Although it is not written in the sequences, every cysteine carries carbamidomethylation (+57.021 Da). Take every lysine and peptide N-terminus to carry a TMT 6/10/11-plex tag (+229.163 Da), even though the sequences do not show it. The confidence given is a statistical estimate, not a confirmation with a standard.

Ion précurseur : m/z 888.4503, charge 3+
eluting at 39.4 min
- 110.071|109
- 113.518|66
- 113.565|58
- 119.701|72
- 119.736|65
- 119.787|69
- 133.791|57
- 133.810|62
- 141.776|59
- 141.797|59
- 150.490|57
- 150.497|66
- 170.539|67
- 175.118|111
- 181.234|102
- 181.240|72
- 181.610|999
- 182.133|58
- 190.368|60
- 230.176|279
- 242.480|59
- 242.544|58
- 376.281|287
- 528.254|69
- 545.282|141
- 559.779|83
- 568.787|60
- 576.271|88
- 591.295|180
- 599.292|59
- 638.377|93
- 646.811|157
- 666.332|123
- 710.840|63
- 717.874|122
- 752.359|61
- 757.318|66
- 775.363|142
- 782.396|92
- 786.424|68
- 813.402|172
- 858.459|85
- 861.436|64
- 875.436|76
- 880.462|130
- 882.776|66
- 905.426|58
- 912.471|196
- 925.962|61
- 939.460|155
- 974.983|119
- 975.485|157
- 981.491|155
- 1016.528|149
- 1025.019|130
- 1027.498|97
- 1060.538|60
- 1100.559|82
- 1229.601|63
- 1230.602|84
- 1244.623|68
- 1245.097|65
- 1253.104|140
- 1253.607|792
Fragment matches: 175.118 y(1), 545.282 y(4), 786.424 y(7), 1100.559 y(9), 1229.601 y(10), 576.271 b(3), 905.426 b(6), 717.874 b(9)^2, 782.396 b(10)^2, 875.436 b(11)^2, 939.460 b(12)^2, 974.983 b(13)^2, 1245.097 b(18)^2, 528.254 y(4)-NH3, 599.292 y(5)-NH3, 882.776 prec-NH3^3, 975.485 b(13)^2 M+1, 1230.602 y(10) M+1
What it could be:
- GCEVTEGKDEWQAVAPSWR [0.99]
PTMs: only the fixed ones | Theoretical neutral mass: 2662.3215 Da | Bonds covered: 9 of 18

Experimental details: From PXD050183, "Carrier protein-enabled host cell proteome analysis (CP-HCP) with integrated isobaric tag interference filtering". The sample is from Escherichia coli. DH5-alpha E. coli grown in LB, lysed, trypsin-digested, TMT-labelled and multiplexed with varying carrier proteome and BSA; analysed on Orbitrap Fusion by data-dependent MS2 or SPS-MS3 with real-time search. Recorded for this sample: strain: DH5-alpha; material: cell lysate digest; medium: LB broth. For digestion, trypsin was used. MS/MS on Orbitrap Fusion, fragmentation by HCD.